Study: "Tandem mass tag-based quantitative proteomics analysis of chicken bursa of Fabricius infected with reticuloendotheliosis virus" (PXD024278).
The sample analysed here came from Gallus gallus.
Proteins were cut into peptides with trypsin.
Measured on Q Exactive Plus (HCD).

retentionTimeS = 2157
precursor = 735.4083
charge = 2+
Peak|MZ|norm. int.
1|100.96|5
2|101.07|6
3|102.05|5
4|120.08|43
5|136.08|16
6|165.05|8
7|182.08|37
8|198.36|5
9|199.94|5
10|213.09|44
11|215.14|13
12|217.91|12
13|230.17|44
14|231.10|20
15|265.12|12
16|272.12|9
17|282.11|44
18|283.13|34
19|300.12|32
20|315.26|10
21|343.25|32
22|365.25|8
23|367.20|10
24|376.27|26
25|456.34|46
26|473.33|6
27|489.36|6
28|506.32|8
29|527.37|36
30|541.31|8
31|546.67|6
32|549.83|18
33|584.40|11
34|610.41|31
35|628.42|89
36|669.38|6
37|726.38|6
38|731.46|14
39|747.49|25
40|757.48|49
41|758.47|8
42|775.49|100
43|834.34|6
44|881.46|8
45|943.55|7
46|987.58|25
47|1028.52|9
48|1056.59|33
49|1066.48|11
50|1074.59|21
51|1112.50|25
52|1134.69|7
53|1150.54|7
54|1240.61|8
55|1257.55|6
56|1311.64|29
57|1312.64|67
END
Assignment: [+229.1629]-LIATFPDSLTY
ID confidence: high, 99%
PTMs: a TMT 6/10/11-plex tag on the N-terminus; Chemical formula: C67[13C]4H109N12[15N]O20; Calculated monoisotopic mass: 1468.8016 Da; Matched intensity: 67%; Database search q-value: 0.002; Protein's organism: Gallus gallus; Cleavage: one end was not made by the enzyme; Stretches of unproven order: P6-D7
Assigned peaks: 775.49: b5+, 628.42: b4+, 757.48: b5-H2O+, 456.34: b2+, 230.17: intact tag, 213.09: int PD, 282.11: int PDS-H2O, 120.08: immonium F, 182.08: y1+, 527.37: b3+, 283.13: y2+, 1056.59: b8-H2O+, 343.25: b1+, 300.12: int PDS, 610.41: b4-H2O+, 987.58: b7+, 747.49: a5+, 1074.59: b8+, 136.08: immonium Y, 215.14: int LT, 265.12: y2-H2O+, 315.26: a1+